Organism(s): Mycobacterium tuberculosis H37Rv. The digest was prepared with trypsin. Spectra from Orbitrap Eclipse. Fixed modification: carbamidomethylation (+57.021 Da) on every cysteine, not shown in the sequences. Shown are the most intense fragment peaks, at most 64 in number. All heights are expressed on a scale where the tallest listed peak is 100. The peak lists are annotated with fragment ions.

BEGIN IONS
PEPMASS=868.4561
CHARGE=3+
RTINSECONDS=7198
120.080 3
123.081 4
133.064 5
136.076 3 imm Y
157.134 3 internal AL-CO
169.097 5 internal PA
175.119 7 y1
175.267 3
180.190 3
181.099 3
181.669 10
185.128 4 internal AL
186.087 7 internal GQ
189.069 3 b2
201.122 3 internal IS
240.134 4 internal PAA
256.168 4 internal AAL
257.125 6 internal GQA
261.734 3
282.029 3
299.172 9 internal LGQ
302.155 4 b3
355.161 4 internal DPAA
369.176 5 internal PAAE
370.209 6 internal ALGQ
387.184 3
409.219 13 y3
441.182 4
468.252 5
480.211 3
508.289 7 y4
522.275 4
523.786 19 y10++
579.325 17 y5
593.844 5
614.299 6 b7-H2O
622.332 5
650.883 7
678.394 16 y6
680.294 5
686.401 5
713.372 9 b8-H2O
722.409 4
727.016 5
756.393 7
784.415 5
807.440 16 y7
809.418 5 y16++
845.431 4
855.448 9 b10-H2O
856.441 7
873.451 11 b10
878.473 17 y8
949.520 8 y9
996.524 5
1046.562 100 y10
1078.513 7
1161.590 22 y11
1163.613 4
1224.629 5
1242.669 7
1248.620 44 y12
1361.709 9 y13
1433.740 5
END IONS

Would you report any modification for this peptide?
None to report.

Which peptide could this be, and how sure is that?
1. MGISAATVAALGQALSDPAAEVAVYAR (prob. 0.99)

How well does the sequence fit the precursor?
Against the calculated m/z of 868.4548, the error is +1.5 ppm.